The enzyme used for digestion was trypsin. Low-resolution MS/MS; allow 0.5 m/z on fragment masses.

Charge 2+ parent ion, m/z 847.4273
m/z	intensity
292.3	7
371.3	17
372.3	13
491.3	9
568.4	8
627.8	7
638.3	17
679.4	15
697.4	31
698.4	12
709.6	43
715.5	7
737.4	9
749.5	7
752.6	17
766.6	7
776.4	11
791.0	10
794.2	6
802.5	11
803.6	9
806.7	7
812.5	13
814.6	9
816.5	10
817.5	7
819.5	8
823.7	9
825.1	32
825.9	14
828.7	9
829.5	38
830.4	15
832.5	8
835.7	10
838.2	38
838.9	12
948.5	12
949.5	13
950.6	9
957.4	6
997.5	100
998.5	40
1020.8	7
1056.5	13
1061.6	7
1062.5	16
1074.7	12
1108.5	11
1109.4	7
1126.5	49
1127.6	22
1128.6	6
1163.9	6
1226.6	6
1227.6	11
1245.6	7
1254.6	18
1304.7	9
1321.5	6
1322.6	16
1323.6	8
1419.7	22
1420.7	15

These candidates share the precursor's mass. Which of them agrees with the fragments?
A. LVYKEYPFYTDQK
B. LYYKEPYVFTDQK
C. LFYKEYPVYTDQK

LYYKEPYVFTDQK, choice B. Per candidate, the matched b and y ions number 5 for A, 16 for B and 4 for C.

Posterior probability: 99%
Peak labels:
m/z 997.5: y8
m/z 1126.5: y9
m/z 709.6: y11++
m/z 998.5: y8 M+1
m/z 838.2: p-H2O++
m/z 697.4: b5
m/z 1127.6: y9 M+1
m/z 1419.7: b11
m/z 1254.6: y10
m/z 638.3: y5
m/z 1420.7: b11 M+1
m/z 679.4: b5-H2O
m/z 1056.5: b8
m/z 698.4: b5 M+1
m/z 776.4: b6-H2O
m/z 1108.5: y9-H2O
m/z 791.0: y12++
m/z 1304.7: b10
m/z 737.4: y6
m/z 491.3: y4
m/z 568.4: b4
m/z 627.8: y10++
m/z 957.4: b7